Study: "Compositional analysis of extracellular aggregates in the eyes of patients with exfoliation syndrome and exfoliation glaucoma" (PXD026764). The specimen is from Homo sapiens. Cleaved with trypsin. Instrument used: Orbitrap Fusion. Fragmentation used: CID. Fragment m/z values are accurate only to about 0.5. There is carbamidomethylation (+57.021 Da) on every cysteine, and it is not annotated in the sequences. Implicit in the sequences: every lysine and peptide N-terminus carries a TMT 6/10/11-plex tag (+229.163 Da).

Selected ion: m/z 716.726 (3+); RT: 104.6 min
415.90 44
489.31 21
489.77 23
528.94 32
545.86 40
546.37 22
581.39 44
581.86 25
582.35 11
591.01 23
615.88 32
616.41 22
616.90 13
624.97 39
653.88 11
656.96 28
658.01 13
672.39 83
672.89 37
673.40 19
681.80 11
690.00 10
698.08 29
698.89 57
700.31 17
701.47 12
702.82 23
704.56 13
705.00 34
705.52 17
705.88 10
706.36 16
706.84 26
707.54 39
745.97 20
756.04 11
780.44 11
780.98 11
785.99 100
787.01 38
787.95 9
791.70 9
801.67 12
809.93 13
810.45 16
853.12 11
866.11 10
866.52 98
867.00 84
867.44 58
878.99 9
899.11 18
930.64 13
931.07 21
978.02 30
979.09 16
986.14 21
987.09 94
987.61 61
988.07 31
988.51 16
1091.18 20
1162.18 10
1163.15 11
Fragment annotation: 415.90 = y(3), 528.94 = y(4), 656.96 = y(5), 785.99 = y(6), 899.11 = y(7), 986.14 = y(8), 878.99 = b(5), 978.02 = b(6), 1091.18 = b(7), 1162.18 = b(8), 581.39 = b(8)^2, 624.97 = b(9)^2, 681.80 = b(10)^2, 745.97 = b(11)^2, 866.52 = b(13)^2, 930.64 = b(14)^2, 987.09 = b(15)^2, 658.01 = y(5) iso1, 787.01 = y(6) iso1, 979.09 = b(6) iso1
Rank 1: EELM[Oxidation]MVLASLEQLQIR (0.50); alternatively EELMM[Oxidation]VLASLEQLQIR (0.40)
Positional isomers that this scan does not fully resolve.
Protein: Laminin subunit alpha-5 (LAMA5, O15230)
Position in protein: 1781-1796
Species: Homo sapiens
Observed mass: 2147.156 Da